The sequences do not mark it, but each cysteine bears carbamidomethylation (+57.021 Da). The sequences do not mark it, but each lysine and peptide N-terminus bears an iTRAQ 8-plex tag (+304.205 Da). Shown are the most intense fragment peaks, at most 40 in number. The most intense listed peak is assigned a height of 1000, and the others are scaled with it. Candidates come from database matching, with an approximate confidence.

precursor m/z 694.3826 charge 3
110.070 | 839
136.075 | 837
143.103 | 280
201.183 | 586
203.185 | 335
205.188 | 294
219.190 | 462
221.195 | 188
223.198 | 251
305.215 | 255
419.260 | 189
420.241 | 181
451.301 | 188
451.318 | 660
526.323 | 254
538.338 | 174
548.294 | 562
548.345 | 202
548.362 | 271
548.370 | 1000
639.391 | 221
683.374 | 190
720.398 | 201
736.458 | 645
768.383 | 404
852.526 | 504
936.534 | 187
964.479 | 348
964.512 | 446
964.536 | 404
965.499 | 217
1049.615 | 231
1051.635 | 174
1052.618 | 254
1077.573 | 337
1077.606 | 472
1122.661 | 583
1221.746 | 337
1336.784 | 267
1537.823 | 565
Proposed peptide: NEYGPVLHMPTSK - very strong, 99%
Chemical formula: C79[13C]14H149N23[15N]2O26S
Precursor mass error: +1.1 ppm
Explained intensity: 37%
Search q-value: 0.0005
Organism: Felis catus
Precursor neutral mass: 2080.126 Da
Stretches of unproven order: Y3-G4, P5-V6, H8-M9, T11-S12
Annotated peaks: y1 451.318; y3 639.391; y4 736.458; b1 419.260; b2 548.294; b4 768.383; b6 964.512; b7 1077.573; a3 683.374; imm(H) 110.070; imm(Y) 136.075; tag ion 305.215

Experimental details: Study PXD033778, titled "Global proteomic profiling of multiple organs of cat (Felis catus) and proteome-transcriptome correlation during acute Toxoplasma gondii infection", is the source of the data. Species of origin: Felis catus. The sample was digested using trypsin. The data come from TripleTOF 5600.